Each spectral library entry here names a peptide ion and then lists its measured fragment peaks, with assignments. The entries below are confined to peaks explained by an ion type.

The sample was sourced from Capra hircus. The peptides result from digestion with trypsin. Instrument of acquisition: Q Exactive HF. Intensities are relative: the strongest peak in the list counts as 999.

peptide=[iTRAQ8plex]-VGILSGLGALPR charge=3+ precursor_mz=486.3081
<peaks>
    mass_to_charge 112.09 | abundance 183 | ann imm R-NH3
    mass_to_charge 143.12 | abundance 174 | ann internal-GI-CO
    mass_to_charge 171.11 | abundance 158 | ann internal-GI
    mass_to_charge 175.12 | abundance 183 | ann y1
    mass_to_charge 255.15 | abundance 419 | ann y2-NH3
    mass_to_charge 272.17 | abundance 186 | ann y2
    mass_to_charge 404.28 | abundance 395 | ann b1
    mass_to_charge 456.30 | abundance 106 | ann y4
    mass_to_charge 461.30 | abundance 999 | ann b2
    mass_to_charge 513.32 | abundance 510 | ann y5
    mass_to_charge 546.39 | abundance 244 | ann a3
    mass_to_charge 574.38 | abundance 530 | ann b3
    mass_to_charge 683.42 | abundance 189 | ann y7
    mass_to_charge 770.45 | abundance 273 | ann y8
</peaks>
Confidence: 99%

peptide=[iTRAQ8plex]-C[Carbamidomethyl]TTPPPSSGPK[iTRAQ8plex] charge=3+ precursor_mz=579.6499
<peaks>
    mass_to_charge 133.04 | abundance 189 | ann imm C(cam)
    mass_to_charge 274.69 | abundance 576 | ann y2++
    mass_to_charge 282.14 | abundance 166 | ann internal-PPS
    mass_to_charge 305.21 | abundance 327 | ann tag ion
    mass_to_charge 437.25 | abundance 205 | ann a1
    mass_to_charge 438.76 | abundance 250 | ann y6++
    mass_to_charge 451.31 | abundance 543 | ann y1
    mass_to_charge 465.24 | abundance 581 | ann b1
    mass_to_charge 487.28 | abundance 917 | ann y7++
    mass_to_charge 535.80 | abundance 117 | ann y8++
    mass_to_charge 538.29 | abundance 164 | ann a2
    mass_to_charge 548.27 | abundance 412 | ann b2-H2O
    mass_to_charge 548.37 | abundance 535 | ann y2
    mass_to_charge 566.29 | abundance 349 | ann b2
    mass_to_charge 605.39 | abundance 216 | ann y3
    mass_to_charge 639.33 | abundance 187 | ann a3
    mass_to_charge 649.32 | abundance 999 | ann b3-H2O
    mass_to_charge 667.34 | abundance 633 | ann b3
    mass_to_charge 692.42 | abundance 262 | ann y4
    mass_to_charge 779.45 | abundance 233 | ann y5
    mass_to_charge 876.51 | abundance 583 | ann y6
    mass_to_charge 973.55 | abundance 245 | ann y7
</peaks>
Confidence: 99%

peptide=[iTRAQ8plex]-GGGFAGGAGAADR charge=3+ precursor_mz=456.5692
<peaks>
    mass_to_charge 158.09 | abundance 102 | ann y1-NH3
    mass_to_charge 175.12 | abundance 553 | ann y1
    mass_to_charge 273.12 | abundance 132 | ann y2-NH3
    mass_to_charge 305.21 | abundance 109 | ann tag ion
    mass_to_charge 361.19 | abundance 179 | ann y3
    mass_to_charge 362.23 | abundance 102 | ann b1
    mass_to_charge 419.25 | abundance 225 | ann b2
    mass_to_charge 432.22 | abundance 138 | ann y4
    mass_to_charge 448.28 | abundance 138 | ann a3
    mass_to_charge 476.27 | abundance 999 | ann b3
    mass_to_charge 489.24 | abundance 659 | ann y5
    mass_to_charge 560.28 | abundance 115 | ann y6
    mass_to_charge 595.35 | abundance 465 | ann a4
    mass_to_charge 617.30 | abundance 176 | ann y7
    mass_to_charge 623.34 | abundance 721 | ann b4
    mass_to_charge 674.32 | abundance 369 | ann y8
    mass_to_charge 745.36 | abundance 103 | ann y9
</peaks>
Confidence: 99%